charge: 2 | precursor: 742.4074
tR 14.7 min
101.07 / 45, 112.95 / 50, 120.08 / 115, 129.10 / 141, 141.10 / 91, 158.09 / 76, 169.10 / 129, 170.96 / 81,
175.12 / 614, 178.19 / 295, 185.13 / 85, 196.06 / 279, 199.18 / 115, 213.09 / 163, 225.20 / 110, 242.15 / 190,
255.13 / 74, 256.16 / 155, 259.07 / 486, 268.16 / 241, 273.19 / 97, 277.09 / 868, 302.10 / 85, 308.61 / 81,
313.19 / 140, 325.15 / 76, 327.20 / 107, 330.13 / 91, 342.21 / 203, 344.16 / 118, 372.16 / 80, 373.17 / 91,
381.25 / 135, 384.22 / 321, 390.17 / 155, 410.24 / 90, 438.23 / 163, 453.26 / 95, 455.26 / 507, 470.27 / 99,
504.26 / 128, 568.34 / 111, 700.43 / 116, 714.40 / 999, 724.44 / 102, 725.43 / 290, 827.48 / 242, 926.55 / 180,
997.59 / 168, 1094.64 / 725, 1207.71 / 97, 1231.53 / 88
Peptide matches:
1. EM(+15.99)IPAVLPLIEDK (confidence 0.99)
Modified residues: oxidation on M2 | Observed mass: 1482.800 Da
Peaks accounted for:
129.10 → y1-H2O
141.10 → PA-CO internal
169.10 → PA internal
213.09 → b2-CH4SO
259.07 → b2-H2O
268.16 → PAV internal
277.09 → b2
372.16 → b3-H2O
373.17 → y3-H2O
381.25 → IPAV internal
390.17 → b3
504.26 → y4
714.40 → y6
827.48 → y7
926.55 → y8
997.59 → y9
1094.64 → y10
1207.71 → y11

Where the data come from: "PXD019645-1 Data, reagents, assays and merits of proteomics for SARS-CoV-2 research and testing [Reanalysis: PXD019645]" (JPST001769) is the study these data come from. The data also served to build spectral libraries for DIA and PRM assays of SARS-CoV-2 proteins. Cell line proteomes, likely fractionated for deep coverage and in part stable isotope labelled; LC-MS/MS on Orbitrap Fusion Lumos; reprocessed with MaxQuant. The enzyme used for digestion was trypsin. The data come from Orbitrap Fusion Lumos.